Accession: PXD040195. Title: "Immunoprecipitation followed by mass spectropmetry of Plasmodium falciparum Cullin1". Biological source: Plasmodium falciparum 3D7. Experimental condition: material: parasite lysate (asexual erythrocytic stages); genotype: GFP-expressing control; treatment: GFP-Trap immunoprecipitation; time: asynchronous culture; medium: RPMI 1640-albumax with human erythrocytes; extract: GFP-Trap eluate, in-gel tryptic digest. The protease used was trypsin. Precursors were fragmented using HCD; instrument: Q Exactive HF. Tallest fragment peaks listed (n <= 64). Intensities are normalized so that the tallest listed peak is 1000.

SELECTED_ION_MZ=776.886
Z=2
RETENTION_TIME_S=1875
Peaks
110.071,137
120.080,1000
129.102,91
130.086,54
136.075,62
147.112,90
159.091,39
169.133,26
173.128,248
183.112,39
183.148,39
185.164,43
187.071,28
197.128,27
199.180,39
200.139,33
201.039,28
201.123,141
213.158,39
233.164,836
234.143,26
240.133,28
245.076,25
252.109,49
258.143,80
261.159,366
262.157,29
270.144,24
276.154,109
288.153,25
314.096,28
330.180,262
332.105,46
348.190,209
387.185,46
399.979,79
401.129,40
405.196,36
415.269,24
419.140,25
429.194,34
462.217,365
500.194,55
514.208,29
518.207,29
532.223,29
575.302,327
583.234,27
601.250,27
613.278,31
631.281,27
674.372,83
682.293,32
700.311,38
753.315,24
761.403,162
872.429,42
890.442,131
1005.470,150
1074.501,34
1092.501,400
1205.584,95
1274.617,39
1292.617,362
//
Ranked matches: {"FLSLSDESVLGEEK": "90%"}
Elemental formula: C68H109N15O26
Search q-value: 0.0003
From protein: Endoplasmin, putative (PF3D7_1222300, Q8I0V4)
Protein positions: 116-129
Observed mass: 1551.757 Da
Assigned peaks: 120.080 imm(F), 129.102 y1-H2O+, 130.086 y1-NH3+, 147.112 y1+, 173.128 internal-LS-CO, 183.112 internal-LS-H2O, 185.164 internal-VL-CO, 187.071 internal-GE, 201.123 internal-LS, 213.158 internal-VL, 233.164 a2+, 245.076 internal-DE, 258.143 y2-H2O+, 261.159 b2+, 270.144 internal-SLS-H2O, 276.154 y2+, 288.153 internal-SLS, 314.096 internal-SDE-H2O, 330.180 b3-H2O+, 332.105 internal-SDE, 348.190 b3+, 387.185 y3-H2O+, 405.196 y3+, 419.140 internal-SDES, 429.194 internal-LGEE, 462.217 y4+, 575.302 y5+, 674.372 y6+, 761.403 y7+, 872.429 y8-H2O+, 890.442 y8+, 1005.470 y9+, 1092.501 y10+, 1205.584 y11+, 1274.617 y12-H2O+, 1292.617 y12+